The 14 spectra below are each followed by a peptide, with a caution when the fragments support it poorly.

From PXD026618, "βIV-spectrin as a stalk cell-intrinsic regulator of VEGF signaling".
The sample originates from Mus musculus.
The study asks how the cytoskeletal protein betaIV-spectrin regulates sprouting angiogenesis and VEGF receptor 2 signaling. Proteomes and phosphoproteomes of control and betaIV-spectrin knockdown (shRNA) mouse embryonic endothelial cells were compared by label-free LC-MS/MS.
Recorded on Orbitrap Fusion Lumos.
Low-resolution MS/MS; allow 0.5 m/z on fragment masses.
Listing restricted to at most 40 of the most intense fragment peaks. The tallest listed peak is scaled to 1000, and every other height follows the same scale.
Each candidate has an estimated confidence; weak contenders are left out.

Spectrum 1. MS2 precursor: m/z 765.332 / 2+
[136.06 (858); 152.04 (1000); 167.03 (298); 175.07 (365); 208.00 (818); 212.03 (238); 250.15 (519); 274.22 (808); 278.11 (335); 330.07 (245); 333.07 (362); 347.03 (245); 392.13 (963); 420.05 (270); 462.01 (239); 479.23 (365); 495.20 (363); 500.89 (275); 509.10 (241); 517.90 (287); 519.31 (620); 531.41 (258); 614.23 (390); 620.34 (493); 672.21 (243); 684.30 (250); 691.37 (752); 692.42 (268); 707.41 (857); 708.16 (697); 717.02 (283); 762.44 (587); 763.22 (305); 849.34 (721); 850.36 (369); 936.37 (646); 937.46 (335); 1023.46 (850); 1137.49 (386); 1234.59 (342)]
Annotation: 175.07 y1, 278.11 b2-H2O, 333.07 y3, 519.31 y5, 620.34 y6, 691.37 y7, 692.42 y7 isotope, 762.44 y8, 849.34 y9, 850.36 y9 isotope, 936.37 y10, 937.46 y10 isotope, 1023.46 y11, 1137.49 y12, 1234.59 y13
First choice: QS[Phospho]PNSSSAATSVASR [very high, 99%]

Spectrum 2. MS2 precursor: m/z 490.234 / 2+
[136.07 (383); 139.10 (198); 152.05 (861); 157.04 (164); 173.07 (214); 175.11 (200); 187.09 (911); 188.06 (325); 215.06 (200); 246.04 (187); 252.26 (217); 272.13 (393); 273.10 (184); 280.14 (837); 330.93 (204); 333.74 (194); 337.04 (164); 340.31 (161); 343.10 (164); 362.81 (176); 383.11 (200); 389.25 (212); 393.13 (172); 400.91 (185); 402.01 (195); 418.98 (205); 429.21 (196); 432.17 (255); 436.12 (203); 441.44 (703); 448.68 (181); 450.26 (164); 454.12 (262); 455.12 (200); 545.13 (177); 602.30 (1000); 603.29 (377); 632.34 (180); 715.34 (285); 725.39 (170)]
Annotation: 157.04 y1-H2O, 175.11 y1, 215.06 y2-NH3, 280.14 b3-H3PO4, 337.04 b4-H3PO4, 432.17 y4, 441.44 parent-H3PO4^2, 450.26 b5-H3PO4, 545.13 y5, 602.30 y6, 603.29 y6 isotope, 715.34 y7
First choice: S[Phospho]PLGLEAGR [very high, 99%]

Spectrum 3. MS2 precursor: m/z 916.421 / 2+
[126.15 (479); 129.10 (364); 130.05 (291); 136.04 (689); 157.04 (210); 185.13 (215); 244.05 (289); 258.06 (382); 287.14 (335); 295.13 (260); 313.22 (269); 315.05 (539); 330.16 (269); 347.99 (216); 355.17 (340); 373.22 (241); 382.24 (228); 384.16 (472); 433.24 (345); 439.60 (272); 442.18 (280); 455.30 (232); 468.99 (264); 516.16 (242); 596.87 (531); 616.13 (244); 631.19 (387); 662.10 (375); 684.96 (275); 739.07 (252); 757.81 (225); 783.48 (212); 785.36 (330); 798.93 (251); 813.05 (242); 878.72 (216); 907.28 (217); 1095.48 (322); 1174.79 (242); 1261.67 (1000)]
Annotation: 129.10 y1-H2O, 244.05 b2, 313.22 b3-H2O, 315.05 y3, 384.16 b4-H2O or y4-H2O, 455.30 b5-H2O or y5-H2O, 631.19 b13-H3PO4^2 or y13-H3PO4^2, 785.36 y8, 907.28 parent-H2O^2, 1095.48 y11, 1261.67 y13-H3PO4 or b13-H3PO4
First choice: ENSAAPS[Phospho]PGRPQSASPAK [moderate, 65%]; else ENSAAPSPGRPQSAS[Phospho]PAK [very low, 20%]
Localization is not certain.

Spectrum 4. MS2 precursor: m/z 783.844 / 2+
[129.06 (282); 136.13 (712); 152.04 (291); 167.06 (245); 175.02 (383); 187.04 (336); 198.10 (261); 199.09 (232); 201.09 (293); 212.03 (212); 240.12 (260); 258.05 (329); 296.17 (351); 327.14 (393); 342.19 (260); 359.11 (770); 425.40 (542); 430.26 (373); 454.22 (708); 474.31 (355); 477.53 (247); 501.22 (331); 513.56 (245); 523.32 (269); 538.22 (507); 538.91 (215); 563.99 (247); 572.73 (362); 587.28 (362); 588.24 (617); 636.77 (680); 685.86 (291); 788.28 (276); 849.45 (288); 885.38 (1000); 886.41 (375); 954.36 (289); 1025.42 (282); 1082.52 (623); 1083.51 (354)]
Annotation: 175.02 y1, 187.04 b2, 240.12 b3-H2O, 258.05 b3, 342.19 y3-NH3, 359.11 y3, 430.26 y4, 501.22 y5, 588.24 y6, 788.28 y8, 885.38 y9, 886.41 y9 isotope, 954.36 y10-H3PO4, 1025.42 y11-H3PO4, 1082.52 y12-H3PO4, 1083.51 y12-H3PO4 isotope
First choice: EGAEGAS[Phospho]PSLSAAPSR [very high, 99%]

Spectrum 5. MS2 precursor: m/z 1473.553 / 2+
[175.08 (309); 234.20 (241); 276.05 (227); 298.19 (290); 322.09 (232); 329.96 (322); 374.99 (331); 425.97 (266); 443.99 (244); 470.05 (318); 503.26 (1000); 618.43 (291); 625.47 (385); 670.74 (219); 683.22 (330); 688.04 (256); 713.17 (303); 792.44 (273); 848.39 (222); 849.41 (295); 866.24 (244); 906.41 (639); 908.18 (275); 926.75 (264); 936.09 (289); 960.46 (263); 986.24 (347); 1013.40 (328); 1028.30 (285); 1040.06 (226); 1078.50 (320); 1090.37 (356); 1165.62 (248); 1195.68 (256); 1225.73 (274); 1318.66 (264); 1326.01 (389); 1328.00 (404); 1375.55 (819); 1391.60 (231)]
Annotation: nothing assigned
First choice: no peptide assigned

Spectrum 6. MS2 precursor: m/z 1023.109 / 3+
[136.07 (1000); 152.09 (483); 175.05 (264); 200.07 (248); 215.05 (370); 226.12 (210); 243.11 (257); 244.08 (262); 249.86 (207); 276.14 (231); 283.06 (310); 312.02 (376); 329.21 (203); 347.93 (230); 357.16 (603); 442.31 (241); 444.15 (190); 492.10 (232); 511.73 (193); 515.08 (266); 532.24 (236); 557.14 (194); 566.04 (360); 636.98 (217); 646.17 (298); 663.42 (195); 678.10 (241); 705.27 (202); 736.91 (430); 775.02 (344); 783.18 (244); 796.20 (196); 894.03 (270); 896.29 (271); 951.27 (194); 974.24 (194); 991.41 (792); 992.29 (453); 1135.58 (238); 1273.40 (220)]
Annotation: nothing assigned
First choice: unassigned

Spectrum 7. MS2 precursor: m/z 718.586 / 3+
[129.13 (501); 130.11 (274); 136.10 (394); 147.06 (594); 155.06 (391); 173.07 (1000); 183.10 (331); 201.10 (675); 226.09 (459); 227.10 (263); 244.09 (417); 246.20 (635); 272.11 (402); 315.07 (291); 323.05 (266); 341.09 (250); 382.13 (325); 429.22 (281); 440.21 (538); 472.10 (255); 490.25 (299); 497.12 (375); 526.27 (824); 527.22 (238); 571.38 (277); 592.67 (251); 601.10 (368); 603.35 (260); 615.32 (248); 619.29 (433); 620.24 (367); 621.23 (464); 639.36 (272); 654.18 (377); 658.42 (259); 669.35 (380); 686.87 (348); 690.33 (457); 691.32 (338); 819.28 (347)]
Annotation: 129.13 y1-H2O, 147.06 y1, 173.07 a2, 183.10 b2-H2O, 201.10 b2, 244.09 a3, 246.20 y2, 272.11 b3, 490.25 y4, 615.32 y10^2, 619.29 y5, 690.33 y6, 819.28 y7
First choice: EAANEAGDS[Phospho]S[Phospho]QDEAEEDVK [very high, 99%]

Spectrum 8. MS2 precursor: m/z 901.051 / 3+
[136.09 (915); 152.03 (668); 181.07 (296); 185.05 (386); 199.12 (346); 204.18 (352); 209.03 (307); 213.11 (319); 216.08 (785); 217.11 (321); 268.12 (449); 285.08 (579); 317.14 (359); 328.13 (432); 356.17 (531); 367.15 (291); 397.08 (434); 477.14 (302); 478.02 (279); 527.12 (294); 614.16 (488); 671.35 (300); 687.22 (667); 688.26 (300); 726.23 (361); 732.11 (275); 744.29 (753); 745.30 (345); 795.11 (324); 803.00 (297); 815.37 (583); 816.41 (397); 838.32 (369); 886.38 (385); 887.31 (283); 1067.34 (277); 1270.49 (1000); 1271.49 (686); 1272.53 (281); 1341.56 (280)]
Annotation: nothing assigned
First choice: no peptide assigned

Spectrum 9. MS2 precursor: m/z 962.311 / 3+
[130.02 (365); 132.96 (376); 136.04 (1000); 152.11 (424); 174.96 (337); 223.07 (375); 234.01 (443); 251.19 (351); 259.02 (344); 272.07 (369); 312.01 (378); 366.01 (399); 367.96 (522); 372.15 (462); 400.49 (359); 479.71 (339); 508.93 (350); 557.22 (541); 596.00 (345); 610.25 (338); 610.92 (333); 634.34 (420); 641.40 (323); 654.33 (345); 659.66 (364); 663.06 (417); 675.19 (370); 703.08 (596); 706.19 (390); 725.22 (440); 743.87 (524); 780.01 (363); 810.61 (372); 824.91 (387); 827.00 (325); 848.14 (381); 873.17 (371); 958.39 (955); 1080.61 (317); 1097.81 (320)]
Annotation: nothing assigned
First choice: no confident match

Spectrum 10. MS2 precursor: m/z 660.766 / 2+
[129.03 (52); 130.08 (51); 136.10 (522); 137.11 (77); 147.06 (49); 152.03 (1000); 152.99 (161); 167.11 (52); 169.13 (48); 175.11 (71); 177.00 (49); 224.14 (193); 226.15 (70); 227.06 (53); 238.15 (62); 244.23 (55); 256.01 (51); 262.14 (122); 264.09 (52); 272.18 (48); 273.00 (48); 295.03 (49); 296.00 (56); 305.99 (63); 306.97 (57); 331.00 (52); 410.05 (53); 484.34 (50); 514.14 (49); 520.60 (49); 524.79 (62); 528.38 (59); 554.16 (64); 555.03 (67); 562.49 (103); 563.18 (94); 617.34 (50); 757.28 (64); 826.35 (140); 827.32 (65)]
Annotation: nothing assigned
First choice: none found

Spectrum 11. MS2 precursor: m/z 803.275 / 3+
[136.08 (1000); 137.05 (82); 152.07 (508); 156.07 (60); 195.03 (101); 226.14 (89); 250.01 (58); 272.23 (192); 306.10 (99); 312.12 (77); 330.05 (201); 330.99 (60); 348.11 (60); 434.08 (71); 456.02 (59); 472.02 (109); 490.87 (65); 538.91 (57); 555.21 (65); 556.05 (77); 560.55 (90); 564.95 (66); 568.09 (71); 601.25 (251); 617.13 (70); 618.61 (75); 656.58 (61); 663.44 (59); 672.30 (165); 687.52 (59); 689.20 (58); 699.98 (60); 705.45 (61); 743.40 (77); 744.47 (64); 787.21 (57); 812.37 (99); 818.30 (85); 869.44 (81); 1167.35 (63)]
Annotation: 195.03 b2, 272.23 y2, 330.05 b7^2, 472.02 y4, 601.25 y5, 672.30 y6, 689.20 b8-H3PO4, 743.40 y7, 787.21 b8, 812.37 y8-H3PO4, 818.30 b9-H3PO4, 869.44 y9-H3PO4
First choice: GHPS[Phospho]AGAEEEGGS[Phospho]DGS[Phospho]AAEAEPR [very high, 99%]

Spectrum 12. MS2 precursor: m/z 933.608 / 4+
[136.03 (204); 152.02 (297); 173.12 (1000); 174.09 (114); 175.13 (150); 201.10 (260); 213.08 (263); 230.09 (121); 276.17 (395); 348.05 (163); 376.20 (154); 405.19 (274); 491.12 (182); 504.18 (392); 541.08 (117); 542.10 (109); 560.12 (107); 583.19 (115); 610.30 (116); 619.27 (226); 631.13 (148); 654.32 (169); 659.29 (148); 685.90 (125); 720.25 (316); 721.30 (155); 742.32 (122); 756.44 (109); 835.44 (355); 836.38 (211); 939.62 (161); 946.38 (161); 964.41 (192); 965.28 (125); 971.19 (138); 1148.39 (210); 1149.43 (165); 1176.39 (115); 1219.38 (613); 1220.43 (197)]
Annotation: nothing assigned
First choice: none found

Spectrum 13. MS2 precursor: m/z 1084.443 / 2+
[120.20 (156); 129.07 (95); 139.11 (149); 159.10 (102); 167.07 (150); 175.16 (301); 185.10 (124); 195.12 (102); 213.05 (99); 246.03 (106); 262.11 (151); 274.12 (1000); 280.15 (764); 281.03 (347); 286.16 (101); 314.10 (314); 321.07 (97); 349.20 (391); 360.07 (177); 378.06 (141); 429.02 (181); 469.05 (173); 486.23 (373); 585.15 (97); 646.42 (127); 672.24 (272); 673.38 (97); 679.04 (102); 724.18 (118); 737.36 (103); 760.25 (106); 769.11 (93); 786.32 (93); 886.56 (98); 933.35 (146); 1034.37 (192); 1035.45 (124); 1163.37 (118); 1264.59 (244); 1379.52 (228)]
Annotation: 159.10 Imm-W, 167.07 b2-H3PO4, 175.16 y1, 274.12 y2, 280.15 b3-H3PO4, 360.07 b3-H2O, 378.06 b3, 486.23 y4, 672.24 y5, 673.38 y5 isotope, 786.32 y6, 933.35 y7, 1034.37 y8, 1163.37 y9, 1264.59 y10, 1379.52 y11
First choice: S[Phospho]PLS[Phospho]PFDTETFNWPDVR [very high, 99%]

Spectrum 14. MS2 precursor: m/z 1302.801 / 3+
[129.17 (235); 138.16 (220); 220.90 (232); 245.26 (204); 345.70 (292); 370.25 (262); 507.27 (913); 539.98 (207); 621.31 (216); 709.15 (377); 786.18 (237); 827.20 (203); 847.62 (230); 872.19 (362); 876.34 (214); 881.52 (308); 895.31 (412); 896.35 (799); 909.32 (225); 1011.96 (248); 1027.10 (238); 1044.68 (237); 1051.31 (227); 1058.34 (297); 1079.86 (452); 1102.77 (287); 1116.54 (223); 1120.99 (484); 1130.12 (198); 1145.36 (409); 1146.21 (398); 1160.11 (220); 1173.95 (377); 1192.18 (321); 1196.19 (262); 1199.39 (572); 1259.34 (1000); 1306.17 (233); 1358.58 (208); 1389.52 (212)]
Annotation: nothing assigned
First choice: no reliable match